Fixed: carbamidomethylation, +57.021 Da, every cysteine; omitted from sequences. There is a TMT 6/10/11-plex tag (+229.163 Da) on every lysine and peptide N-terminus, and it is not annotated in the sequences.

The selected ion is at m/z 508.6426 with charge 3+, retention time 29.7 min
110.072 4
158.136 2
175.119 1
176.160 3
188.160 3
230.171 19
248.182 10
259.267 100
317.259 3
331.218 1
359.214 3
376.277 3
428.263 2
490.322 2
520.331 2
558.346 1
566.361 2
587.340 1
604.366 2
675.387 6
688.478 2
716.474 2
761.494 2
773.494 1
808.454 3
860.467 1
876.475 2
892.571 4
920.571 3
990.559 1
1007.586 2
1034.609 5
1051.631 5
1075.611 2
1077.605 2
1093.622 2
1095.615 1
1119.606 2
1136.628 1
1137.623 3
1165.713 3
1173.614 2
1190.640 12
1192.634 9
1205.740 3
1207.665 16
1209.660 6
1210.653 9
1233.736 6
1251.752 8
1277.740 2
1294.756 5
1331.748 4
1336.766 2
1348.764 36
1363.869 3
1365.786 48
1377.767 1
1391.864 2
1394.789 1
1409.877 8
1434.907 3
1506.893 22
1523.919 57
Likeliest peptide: EKGFNKN 90%
Calculated monoisotopic mass: 1522.9076 Da
Explained intensity: 23%
Bonds covered: 6 of 6
From protein: FMN reductase (NADPH) (nfrA1, P39605)
Position in protein: 243-249
Organism: Bacillus subtilis
Neutral mass: 1522.906 Da
Identified fragments: whole tag at 230.17, a1+ at 331.22, b1+ at 359.21, y2+ at 490.32, y3-NH3+ at 587.34, y3+ at 604.37, a2+ at 688.48, b2+ at 716.47, b3+ at 773.49, y5+ at 808.45, a4+ at 892.57, b4+ at 920.57, b5+ at 1034.61, y6+ at 1165.71, a6+ at 1363.87, b6+ at 1391.86, prec+ at 1523.92

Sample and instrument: Taxon: Bacillus subtilis PY79. Experimental condition: strain: PY79; material: mature spores; extract: high pH reversed-phase peptide fraction; fraction: 6. Digestion protease: trypsin. The mass spectrometer used for acquisition was Orbitrap Fusion.